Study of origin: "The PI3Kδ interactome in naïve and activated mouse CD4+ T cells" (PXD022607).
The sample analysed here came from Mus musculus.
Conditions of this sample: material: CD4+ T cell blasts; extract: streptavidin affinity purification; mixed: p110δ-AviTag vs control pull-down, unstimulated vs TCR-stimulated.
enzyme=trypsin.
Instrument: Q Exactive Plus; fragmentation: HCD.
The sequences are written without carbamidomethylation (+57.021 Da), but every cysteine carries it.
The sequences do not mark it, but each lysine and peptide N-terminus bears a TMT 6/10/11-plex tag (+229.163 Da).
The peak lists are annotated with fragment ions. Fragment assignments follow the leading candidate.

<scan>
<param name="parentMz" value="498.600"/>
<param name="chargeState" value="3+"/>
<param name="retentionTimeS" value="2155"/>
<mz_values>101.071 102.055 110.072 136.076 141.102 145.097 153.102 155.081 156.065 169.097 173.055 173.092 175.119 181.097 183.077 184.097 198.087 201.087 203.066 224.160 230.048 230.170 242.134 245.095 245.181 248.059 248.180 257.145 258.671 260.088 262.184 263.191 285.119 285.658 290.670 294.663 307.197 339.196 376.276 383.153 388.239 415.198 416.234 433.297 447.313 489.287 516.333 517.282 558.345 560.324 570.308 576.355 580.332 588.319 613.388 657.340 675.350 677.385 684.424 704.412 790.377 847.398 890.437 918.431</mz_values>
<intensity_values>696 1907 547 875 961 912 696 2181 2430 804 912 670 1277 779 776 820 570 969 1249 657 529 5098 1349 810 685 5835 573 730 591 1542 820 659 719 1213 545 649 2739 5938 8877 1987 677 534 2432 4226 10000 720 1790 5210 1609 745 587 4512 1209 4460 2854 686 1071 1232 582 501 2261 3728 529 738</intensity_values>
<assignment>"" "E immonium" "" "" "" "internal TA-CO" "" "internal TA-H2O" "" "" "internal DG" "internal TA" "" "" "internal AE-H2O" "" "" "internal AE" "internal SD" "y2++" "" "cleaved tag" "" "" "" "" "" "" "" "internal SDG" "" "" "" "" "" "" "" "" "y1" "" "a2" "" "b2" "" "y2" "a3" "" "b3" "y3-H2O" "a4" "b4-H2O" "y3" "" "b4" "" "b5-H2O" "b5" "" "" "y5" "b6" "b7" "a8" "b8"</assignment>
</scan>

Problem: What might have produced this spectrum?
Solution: GETASDGAEAK
ID confidence: 0.99

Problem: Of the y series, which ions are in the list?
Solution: y1, y2, y3 and y5.

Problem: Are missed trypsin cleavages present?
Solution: The peptide contains none.